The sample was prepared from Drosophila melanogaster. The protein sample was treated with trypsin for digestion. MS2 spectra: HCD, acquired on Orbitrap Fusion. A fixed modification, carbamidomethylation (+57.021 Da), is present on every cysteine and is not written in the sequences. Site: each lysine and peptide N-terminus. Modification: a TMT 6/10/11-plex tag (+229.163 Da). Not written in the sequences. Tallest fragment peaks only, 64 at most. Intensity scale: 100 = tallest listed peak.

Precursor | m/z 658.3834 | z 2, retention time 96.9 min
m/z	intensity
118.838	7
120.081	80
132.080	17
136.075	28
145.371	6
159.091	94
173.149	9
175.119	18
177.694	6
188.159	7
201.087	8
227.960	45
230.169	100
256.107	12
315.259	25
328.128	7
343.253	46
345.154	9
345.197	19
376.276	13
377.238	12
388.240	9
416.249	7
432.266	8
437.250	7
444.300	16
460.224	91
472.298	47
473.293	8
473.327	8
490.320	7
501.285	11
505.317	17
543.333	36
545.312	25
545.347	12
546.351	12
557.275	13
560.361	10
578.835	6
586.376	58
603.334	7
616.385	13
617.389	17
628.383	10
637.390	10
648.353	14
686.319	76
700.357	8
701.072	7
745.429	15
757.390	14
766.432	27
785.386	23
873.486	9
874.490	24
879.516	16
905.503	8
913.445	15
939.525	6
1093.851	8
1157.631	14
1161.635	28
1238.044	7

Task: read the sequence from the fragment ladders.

A neutral mass of 1314.752 Da follows from the precursor at m/z 658.3834 with charge 2+.

y ladder (C-terminus first), start = water + proton (19.018):
y1 175.119: +156.101 = R
y3 437.250: +262.131 = a gap, perhaps V + Y
y ion 939.525: +502.275 = a gap of unknown composition
Beyond the last y ion, up to the whole peptide (MH+): 376.23 = F with the terminal +229.16

b ions: N-terminus first, starting mass one proton (1.007):
b1 377.238: +376.231 = F with the terminal +229.16
b2 490.320: +113.082 = L/I
b3 637.390: +147.070 = F
b4 766.432: +129.042 = E
b5 879.516: +113.084 = L/I
What is left from the last b ion to MH+ less water: 418.23 = a gap of unknown composition

Sequence with mass gaps: FLFEL<gap 262.131>R. Leu and Ile weigh the same, so both are written L.

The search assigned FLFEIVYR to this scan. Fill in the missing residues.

262.131 Da is VY, whose residues add up to 262.132.
Whole peptide: calculated 1314.754 Da, measured 1314.752.

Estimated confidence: very high
Peak labels: y1 175.119; y3 437.250; y7 939.525; b1 377.238; b2 490.320; b3 637.390; b4 766.432; b5 879.516; F immonium 120.081; Y immonium 136.075; whole tag 230.169